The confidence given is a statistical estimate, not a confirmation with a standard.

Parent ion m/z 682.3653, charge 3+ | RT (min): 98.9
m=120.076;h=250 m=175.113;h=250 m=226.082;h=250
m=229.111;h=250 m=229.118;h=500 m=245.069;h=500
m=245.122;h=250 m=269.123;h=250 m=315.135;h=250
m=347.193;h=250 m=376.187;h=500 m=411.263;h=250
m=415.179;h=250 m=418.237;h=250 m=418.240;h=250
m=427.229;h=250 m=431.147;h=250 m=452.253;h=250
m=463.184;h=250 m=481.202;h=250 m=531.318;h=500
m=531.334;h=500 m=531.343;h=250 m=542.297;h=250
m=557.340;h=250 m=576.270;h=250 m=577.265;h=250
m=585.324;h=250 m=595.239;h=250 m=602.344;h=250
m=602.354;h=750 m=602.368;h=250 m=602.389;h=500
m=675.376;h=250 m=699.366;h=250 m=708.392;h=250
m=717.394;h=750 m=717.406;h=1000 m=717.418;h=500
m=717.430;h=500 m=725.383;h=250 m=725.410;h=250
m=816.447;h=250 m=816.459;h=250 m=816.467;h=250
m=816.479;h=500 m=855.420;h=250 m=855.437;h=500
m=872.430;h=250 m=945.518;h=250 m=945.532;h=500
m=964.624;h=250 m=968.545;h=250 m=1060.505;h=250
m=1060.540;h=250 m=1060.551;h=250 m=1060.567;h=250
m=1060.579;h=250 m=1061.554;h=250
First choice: ENAPSIIFIDEVDAIATAR, high, 99%
Elemental formula: C90H145N23O31
Calculated monoisotopic mass: 2044.0477 Da
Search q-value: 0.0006
Protein: 26S proteasome regulatory subunit 6B homolog (CHLRE_09g402450v5, A0A2K3DCQ1)
Measured neutral mass: 2044.074 Da
Order not shown by the fragments: E1-A3, P4-I7, F8-I9, A16-R19
Fragment matches:
m=120.076;h=250[n/a] m=175.113;h=250[n/a] m=226.082;h=250[b2-H2O+]
m=229.111;h=250[n/a] m=229.118;h=500[n/a] m=245.069;h=500[n/a]
m=245.122;h=250[n/a] m=269.123;h=250[n/a] m=315.135;h=250[b3+]
m=347.193;h=250[n/a] m=376.187;h=500[int FID] m=411.263;h=250[int PSII]
m=415.179;h=250[n/a] m=418.237;h=250[n/a] m=418.240;h=250[y4+]
m=427.229;h=250[n/a] m=431.147;h=250[n/a] m=452.253;h=250[n/a]
m=463.184;h=250[n/a] m=481.202;h=250[b5-H2O+] m=531.318;h=500[y5+]
m=531.334;h=500[n/a] m=531.343;h=250[n/a] m=542.297;h=250[n/a]
m=557.340;h=250[n/a] m=576.270;h=250[n/a] m=577.265;h=250[n/a]
m=585.324;h=250[y6-NH3+] m=595.239;h=250[n/a] m=602.344;h=250[n/a]
m=602.354;h=750[n/a] m=602.368;h=250[y6+] m=602.389;h=500[n/a]
m=675.376;h=250[n/a] m=699.366;h=250[y7-H2O+] m=708.392;h=250[y13-H2O++]
m=717.394;h=750[y7+] m=717.406;h=1000[n/a] m=717.418;h=500[n/a]
m=717.430;h=500[n/a] m=725.383;h=250[b7+] m=725.410;h=250[n/a]
m=816.447;h=250[n/a] m=816.459;h=250[y8+] m=816.467;h=250[n/a]
m=816.479;h=500[n/a] m=855.420;h=250[b8-NH3+] m=855.437;h=500[n/a]
m=872.430;h=250[n/a] m=945.518;h=250[y9+] m=945.532;h=500[n/a]
m=964.624;h=250[n/a] m=968.545;h=250[n/a] m=1060.505;h=250[n/a]
m=1060.540;h=250[y10+] m=1060.551;h=250[n/a] m=1060.567;h=250[n/a]
m=1060.579;h=250[n/a] m=1061.554;h=250[n/a]

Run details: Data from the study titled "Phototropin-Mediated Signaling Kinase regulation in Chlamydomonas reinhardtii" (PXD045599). In terms of species, the sample is from Chlamydomonas reinhardtii. Digestion enzyme: trypsin. Spectra were acquired on TripleTOF 5600.